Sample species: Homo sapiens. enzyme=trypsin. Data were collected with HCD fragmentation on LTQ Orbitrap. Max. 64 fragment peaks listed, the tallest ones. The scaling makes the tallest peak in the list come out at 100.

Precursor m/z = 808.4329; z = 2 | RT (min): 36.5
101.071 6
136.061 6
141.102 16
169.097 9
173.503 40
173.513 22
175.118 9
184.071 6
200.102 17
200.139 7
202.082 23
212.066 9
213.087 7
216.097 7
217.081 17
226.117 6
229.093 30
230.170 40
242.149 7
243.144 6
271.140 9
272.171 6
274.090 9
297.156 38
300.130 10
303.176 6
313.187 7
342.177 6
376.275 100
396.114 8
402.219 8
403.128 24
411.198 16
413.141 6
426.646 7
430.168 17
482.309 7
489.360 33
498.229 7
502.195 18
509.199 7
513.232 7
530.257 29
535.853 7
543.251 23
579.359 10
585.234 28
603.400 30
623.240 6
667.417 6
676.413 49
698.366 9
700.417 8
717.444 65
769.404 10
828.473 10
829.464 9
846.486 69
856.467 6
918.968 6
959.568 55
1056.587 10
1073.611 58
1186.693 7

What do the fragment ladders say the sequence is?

The precursor at m/z 808.4329 with charge 2+ has a neutral mass of 1614.851 Da.

We read the y series from the C-terminus, starting from water plus a proton (19.018):
y1 376.275: +357.257 = K(+229.16)
y2 489.360: +113.085 = L/I
y3 603.400: +114.040 = N
y4 717.444: +114.044 = N
y5 846.486: +129.042 = E
y6 959.568: +113.082 = L/I
y7 1073.611: +114.043 = N
y8 1186.693: +113.082 = L/I
Remaining mass between the last y ion and MH+: 429.17 = unidentified residues

b-ion series, N-terminus onward, starting at 1.007 (a proton):
b2 202.082: +201.075 = a mass that would fit N + S
b4 430.168: +228.086 = a mass that would fit M + P, or N + N
b5 543.251: +113.083 = L/I

What the steps support is [201.075 Da][228.086 Da]LNLENNLK[+229.1629]; they leave the rest open. Mass does not tell L from I, so L stands for either.

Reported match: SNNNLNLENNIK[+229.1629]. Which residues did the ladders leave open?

- SN: calculated 201.075, observed 201.075
- NN: calculated 228.086, observed 228.086
Peptide mass: 1614.853 Da (calculated).

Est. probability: 0.99
Marked peaks: b2-H2O+ 184.071, b2+ 202.082, internal-NN 229.093, intact tag 230.170, internal-NNL 342.177, y1+ 376.275, b4-NH3+ 413.141, b4+ 430.168, y2+ 489.360, b5+ 543.251, y3+ 603.400, y4-NH3+ 700.417, y4+ 717.444, y5-H2O+ 828.473, y5-NH3+ 829.464, y5+ 846.486, y6+ 959.568, y7-NH3+ 1056.587, y7+ 1073.611, y8+ 1186.693